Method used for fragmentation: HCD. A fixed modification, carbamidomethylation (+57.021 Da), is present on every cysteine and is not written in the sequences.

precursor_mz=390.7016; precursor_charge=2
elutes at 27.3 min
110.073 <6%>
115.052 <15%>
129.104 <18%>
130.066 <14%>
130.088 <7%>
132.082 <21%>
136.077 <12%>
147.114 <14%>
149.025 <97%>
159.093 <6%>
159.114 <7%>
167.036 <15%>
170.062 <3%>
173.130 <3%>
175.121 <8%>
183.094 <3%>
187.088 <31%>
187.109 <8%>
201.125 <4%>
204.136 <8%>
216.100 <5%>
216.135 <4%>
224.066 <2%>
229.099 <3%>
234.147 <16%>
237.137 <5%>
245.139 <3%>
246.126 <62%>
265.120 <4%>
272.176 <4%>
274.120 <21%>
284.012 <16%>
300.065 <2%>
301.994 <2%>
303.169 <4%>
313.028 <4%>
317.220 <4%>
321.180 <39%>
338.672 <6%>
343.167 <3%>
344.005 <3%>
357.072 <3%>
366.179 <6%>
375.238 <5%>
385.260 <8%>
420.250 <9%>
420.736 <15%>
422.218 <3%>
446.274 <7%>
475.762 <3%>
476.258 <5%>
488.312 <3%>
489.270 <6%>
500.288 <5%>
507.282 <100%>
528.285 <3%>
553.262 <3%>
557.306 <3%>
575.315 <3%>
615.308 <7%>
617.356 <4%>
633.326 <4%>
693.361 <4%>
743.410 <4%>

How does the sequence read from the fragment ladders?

Charge 2+ and m/z 390.7016 put the neutral mass of the precursor at 779.389 Da.

y series, read from the C-terminus, starting from water plus a proton (19.018):
y1 147.114: +128.096 = K
y2 234.147: +87.033 = S
y3 321.180: +87.033 = S
y4 420.250: +99.070 = V
y5 507.282: +87.032 = S
y6 693.361: +186.079 = W
From the final y ion to the full peptide (MH+): 87.03 = S

SWSVSSK matches; calculated mass 779.381 Da.

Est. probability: 0.99
Annotated peaks: 147.114: y1 | 234.147: y2 | 321.180: y3 | 420.250: y4 | 507.282: y5 | 693.361: y6 | 274.120: b2 | 129.104: y1-H2O | 130.088: y1-NH3 | 216.135: y2-H2O | 303.169: y3-H2O | 489.270: y5-H2O | 245.139: y5-H2O^2+ | 338.672: y6-NH3^2+ | 246.126: a2 | 159.114: int(SV-CO) | 187.109: int(SV) | 159.093: W immonium